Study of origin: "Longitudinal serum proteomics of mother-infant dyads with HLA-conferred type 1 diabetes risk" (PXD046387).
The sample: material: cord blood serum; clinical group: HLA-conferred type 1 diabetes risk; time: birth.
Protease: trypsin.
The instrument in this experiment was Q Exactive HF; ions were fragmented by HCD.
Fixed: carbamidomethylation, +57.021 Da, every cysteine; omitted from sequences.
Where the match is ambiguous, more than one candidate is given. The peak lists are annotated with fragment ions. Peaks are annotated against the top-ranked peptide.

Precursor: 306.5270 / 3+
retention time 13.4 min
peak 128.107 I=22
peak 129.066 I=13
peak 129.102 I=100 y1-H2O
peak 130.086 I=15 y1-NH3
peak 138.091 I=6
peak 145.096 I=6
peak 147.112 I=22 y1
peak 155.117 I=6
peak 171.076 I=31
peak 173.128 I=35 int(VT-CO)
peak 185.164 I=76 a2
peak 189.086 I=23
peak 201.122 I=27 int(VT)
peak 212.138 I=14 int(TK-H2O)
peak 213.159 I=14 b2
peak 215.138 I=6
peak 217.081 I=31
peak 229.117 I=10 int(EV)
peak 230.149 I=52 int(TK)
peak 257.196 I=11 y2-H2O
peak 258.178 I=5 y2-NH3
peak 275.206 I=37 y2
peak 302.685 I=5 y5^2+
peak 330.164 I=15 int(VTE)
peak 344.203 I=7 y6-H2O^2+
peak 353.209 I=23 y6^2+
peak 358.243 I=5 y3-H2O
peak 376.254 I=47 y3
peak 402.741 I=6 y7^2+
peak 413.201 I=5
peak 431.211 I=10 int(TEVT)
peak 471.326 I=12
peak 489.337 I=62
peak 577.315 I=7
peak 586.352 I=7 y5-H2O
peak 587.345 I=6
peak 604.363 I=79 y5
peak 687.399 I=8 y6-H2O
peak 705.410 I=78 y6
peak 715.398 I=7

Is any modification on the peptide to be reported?
None to report.

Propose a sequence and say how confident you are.
LVTEVTKK
Confidence in the match: 99%